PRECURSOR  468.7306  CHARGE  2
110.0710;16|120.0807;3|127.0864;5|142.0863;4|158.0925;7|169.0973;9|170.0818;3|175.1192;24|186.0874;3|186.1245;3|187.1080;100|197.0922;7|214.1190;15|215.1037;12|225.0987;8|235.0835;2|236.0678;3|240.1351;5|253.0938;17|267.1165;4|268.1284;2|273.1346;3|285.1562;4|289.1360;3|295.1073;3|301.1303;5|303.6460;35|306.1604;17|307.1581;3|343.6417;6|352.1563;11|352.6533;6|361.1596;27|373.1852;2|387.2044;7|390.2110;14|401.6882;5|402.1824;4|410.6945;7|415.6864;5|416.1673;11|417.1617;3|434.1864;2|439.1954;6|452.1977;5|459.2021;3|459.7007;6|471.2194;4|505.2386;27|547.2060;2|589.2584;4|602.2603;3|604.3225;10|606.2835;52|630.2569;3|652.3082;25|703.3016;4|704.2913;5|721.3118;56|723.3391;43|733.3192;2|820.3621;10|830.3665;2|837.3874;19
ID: VNAFDNTR
Conf.: 99%
Molecular formula: C39H61N13O14 | Share of listed intensity explained: 28% | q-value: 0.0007 | Neutral mass: 935.447 Da
Matched peaks:
y1 +R: 175.1192
y3 +NT: 390.2110
y4 +D: 505.2386
y5 +F: 652.3082
y6 +A: 723.3391
y7 +N: 837.3874
b2 +VN: 214.1190
b3 +A: 285.1562
y1-NH3: 158.0925
y3-NH3: 373.1852
y7-NH3: 820.3621
b2-NH3: 197.0922
b3-NH3: 268.1284
a2: 186.1245
imm F: 120.0807

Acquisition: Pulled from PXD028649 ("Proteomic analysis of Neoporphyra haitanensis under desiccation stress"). The sample was obtained from Pyropia haitanensis. Proteolytic enzyme: trypsin. Instrument: Orbitrap Fusion Lumos; fragmentation: HCD.